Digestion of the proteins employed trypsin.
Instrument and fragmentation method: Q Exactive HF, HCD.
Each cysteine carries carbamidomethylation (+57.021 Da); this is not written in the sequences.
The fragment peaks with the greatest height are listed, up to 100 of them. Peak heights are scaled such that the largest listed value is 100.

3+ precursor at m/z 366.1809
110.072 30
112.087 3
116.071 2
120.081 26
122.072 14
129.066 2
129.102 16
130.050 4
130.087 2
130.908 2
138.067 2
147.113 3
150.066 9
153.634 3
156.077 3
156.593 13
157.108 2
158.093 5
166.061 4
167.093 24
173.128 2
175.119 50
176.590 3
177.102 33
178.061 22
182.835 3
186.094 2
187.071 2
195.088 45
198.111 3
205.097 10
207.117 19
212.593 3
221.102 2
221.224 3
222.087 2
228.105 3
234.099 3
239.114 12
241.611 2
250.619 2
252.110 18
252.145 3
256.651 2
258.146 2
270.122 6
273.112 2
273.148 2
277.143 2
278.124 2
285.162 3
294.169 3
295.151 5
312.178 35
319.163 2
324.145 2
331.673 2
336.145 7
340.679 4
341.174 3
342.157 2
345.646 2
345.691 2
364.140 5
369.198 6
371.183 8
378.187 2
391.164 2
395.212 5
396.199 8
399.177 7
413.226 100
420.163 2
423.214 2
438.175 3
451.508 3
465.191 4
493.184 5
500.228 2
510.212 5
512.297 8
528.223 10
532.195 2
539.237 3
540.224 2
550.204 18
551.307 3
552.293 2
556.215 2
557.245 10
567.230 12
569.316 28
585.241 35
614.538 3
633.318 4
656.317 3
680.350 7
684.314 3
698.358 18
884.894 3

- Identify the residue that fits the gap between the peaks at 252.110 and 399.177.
  They sit 147.067 apart, and that matches phenylalanine (F) (residue mass 147.068).

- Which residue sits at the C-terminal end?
  R, arginine.

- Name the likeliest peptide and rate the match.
  GHGFEGVTHR 0.99

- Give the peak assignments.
  y3 (413.226) | y1 (175.119) | b2 (195.088) | b6 (585.241) | y2 (312.178) | internal GF-CO (177.102) | Imm-H (110.072) | y5 (569.316) | Imm-F (120.081) | a2 (167.093) | y3 2+ (207.117) | b3 (252.110) | y6 (698.358) | y2 2+ (156.593) | internal TH (239.114) | b6-H2O (567.230) | internal GF (205.097) | b5 (528.223) | a6 (557.245) | a4 (371.183) | y3-NH3 (396.199) | y4 (512.297) | b4 (399.177) | y6-H2O (680.350) | y2-NH3 (295.151) | y3-H2O (395.212) | y1-NH3 (158.093) | b5-H2O (510.212) | y6-H2O 2+ (340.679) | y3-H2O 2+ (198.111) | b7 (684.314) | b3-H2O (234.099) | Imm-R-NH3 (112.087) | y2-H2O (294.169) | a7 (656.317) | y5-H2O (551.307) | y5 2+ (285.162) | y1-H2O (157.108) | y5-NH3 (552.293) | internal HGF (342.157) | a5 (500.228) | internal EG (187.071) | internal TH-H2O (221.102) | y4 2+ (256.651) | internal GFEG (391.164) | y7 2+ (423.214) | internal GVT (258.146)

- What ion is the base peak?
  m/z 413.226: y3, the last 3 residues (THR), charge 1+.

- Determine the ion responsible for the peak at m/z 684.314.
  The annotation at m/z 684.314 is b7, which stands for the first 7 residues (GHGFEGV), charge 1+.

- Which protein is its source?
  Large ribosomal subunit protein uL3 (RPL3, P14126), residues 223 to 232.